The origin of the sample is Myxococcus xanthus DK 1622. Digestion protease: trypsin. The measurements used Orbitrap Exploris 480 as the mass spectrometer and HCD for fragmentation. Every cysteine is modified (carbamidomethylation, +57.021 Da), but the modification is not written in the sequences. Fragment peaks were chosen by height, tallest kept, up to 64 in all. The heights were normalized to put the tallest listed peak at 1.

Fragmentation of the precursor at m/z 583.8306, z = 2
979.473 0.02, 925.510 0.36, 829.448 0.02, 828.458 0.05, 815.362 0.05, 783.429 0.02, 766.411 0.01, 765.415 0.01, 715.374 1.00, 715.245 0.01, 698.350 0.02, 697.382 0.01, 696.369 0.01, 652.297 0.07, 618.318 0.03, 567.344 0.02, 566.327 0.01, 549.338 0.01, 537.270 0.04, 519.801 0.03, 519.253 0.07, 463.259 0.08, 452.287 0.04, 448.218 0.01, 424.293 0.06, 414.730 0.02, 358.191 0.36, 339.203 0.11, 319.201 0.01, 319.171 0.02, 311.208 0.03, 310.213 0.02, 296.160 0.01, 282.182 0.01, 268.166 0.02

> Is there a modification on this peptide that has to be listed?
None to report.

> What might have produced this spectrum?
AGLPIPVAEGSR - firm

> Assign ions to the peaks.
268.166 → int GLP
310.213 → int IPV
311.208 → a4
319.171 → y3
339.203 → b4
358.191 → y7(2+)
414.730 → y8(2+)
424.293 → a5
448.218 → y4
452.287 → b5
463.259 → y9(2+)
519.253 → y5
519.801 → y10(2+)
549.338 → b6
618.318 → y6
698.350 → y7-17
715.374 → y7
828.458 → y8
925.510 → y9

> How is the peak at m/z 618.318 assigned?
At m/z 618.318: y6, corresponding to the last 6 residues (VAEGSR), charge 1+.

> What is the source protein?
Endonuclease MutS2 (mutS2, Q1D4Q8), residues 360 to 371.

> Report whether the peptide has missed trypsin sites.
No missed cleavages.